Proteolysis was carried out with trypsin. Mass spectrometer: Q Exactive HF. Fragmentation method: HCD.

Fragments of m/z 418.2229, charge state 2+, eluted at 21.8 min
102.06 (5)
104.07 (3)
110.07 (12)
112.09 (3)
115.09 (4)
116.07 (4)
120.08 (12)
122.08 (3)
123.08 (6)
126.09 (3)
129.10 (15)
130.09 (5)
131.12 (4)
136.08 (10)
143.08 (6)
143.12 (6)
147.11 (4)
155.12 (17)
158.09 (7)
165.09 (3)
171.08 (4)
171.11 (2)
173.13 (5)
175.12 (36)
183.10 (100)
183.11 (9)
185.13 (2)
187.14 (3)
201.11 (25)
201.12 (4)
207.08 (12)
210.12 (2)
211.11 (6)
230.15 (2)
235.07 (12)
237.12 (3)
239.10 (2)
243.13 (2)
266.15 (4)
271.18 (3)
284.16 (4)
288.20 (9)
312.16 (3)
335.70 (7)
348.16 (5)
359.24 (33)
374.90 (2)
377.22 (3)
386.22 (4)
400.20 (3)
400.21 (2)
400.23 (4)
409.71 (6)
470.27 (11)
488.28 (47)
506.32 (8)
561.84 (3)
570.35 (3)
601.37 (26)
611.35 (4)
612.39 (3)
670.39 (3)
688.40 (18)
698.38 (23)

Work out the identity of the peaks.
175.12 -> y1, 288.20 -> y2, 359.24 -> y3, 488.28 -> y4, 601.37 -> y5, 688.40 -> y6, 235.07 -> b2, 348.16 -> b3, 158.09 -> y1-NH3, 271.18 -> y2-NH3, 470.27 -> y4-H2O, 670.39 -> y6-H2O, 335.70 -> y6-H2O²⁺, 171.08 -> b2-CH4SO, 284.16 -> b3-CH4SO, 207.08 -> a2, 386.22 -> precursor-CH4SO²⁺, 409.71 -> precursor-NH3²⁺, 112.09 -> Imm-R-NH3

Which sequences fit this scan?
M[Oxidation]SLQ[Deamidated]ALR [very high, 99%]

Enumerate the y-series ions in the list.
y1, y2, y3, y4, y5 and y6.

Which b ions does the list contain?
b2 and b3.

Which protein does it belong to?
Avenin-like b1 (AVNLB, Q2A783, Triticum aestivum), residues 249 to 255; the same sequence is also encoded elsewhere (other genes: 37).

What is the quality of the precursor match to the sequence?
Calculated m/z 418.2207 implies an error of +5.2 ppm.